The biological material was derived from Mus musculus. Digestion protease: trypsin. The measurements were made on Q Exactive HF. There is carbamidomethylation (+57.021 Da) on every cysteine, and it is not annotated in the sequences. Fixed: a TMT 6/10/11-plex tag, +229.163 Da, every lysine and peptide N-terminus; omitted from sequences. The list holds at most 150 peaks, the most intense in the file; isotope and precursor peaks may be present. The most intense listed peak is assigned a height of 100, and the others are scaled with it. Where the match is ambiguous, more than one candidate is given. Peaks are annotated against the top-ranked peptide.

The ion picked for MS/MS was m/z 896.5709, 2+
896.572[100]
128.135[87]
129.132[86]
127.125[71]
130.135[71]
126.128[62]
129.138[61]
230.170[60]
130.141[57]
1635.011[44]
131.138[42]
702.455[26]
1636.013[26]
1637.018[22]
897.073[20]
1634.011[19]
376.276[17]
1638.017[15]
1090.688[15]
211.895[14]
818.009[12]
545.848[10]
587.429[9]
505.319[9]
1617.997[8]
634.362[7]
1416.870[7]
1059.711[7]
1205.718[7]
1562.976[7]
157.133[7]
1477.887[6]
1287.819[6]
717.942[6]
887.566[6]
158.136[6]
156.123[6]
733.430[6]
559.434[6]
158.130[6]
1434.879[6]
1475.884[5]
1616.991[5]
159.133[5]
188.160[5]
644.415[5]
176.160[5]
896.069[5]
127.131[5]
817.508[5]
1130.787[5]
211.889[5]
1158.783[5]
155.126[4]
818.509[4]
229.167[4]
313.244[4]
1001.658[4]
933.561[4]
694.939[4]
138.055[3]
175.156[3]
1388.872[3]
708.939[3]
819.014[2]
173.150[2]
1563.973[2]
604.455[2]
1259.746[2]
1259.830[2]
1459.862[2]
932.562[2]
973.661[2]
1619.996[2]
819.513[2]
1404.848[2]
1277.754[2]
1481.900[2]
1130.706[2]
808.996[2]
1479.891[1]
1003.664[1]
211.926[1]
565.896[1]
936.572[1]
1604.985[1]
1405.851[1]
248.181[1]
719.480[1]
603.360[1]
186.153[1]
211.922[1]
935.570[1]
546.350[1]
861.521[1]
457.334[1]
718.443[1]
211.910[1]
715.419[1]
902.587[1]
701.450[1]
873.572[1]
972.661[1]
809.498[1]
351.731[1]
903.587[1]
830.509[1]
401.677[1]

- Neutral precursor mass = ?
  1791.127 Da, where the mass equals 2 times (m/z − 1.00728).

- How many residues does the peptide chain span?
  A total of 7 residues.

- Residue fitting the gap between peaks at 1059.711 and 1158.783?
  Difference 99.072, in line with valine (V) (residue mass 99.068).

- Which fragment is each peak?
  376.276 [y1], 505.319 [y2], 634.362 [y3], 733.430 [y4], 1090.688 [y5], 545.848 [y5++], 1205.718 [y6], 603.360 [y6++], 587.429 [b1], 702.455 [b2], 1059.711 [b3], 1158.783 [b4], 1287.819 [b5], 644.415 [b5++], 1416.870 [b6], 708.939 [b6++], 715.419 [y4-H2O], 559.434 [a1], 1130.787 [a4], 1259.830 [a5], 1388.872 [a6], 887.566 [p-H2O++], 896.572 [p++], 230.170 [whole tag], 126.128 [tag reporter], 127.125 [tag reporter], 127.131 [tag reporter], 128.135 [tag reporter], 129.132 [tag reporter], 129.138 [tag reporter], 130.135 [tag reporter], 130.141 [tag reporter], 131.138 [tag reporter], 546.350 [y5++ isotope], 897.073 [p++ isotope]

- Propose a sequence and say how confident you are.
  KDKVEEK
Conf.: secure, 99%

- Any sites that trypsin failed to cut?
  2 skipped, after K1 and K3.